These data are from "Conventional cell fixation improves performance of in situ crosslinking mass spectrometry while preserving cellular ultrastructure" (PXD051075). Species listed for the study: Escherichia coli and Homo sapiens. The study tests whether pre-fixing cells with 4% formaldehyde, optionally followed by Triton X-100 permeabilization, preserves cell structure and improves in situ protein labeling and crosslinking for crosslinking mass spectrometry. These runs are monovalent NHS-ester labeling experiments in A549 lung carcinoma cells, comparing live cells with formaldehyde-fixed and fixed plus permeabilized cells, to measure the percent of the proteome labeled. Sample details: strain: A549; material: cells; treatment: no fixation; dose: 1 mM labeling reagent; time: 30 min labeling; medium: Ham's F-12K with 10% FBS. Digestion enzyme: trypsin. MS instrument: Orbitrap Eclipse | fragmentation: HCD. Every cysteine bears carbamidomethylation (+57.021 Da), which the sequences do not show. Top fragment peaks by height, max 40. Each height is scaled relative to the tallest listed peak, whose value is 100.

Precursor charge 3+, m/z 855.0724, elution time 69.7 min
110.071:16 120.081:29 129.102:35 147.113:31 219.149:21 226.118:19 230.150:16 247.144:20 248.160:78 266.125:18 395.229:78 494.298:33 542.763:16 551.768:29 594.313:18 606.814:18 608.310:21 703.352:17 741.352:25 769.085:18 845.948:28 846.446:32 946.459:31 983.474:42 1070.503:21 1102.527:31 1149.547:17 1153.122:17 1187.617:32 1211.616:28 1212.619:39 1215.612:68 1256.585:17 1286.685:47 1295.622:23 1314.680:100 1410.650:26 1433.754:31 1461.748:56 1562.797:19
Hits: no confident match